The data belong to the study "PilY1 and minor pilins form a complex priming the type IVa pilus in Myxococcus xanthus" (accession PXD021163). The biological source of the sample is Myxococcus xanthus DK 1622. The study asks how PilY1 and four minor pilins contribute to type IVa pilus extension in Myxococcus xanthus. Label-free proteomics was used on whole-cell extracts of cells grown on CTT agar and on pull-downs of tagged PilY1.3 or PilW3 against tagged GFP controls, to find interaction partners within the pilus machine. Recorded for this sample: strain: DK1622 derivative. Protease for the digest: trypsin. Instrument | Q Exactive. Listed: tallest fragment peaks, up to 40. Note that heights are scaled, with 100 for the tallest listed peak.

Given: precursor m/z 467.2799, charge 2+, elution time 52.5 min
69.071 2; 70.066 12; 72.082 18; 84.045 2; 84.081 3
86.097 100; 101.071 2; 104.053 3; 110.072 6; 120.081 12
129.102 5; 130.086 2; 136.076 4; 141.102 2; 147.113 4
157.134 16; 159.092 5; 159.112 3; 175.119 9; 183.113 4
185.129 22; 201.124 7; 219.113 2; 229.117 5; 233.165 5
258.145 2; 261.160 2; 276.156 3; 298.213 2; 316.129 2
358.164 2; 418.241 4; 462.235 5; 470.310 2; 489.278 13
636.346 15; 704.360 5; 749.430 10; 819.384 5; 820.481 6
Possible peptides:
1. IALFATAAR | very strong
Mods: none
Error: +1.0 ppm
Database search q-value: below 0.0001
Taxon: Myxococcus xanthus
Precursor neutral mass: 932.545 Da
Order not fixed by the main ion series: I1-A2, T6-A8
Marked peaks:
imm(L/I) 86.097
imm(F) 120.081
a(2) 157.134
y(1) 175.119
b(2) 185.129
int(FA) 219.113
int(LF-CO) 233.165
int(LF) 261.160
b(3) 298.213
y(4) 418.241
y(5) 489.278
y(6) 636.346
y(7) 749.430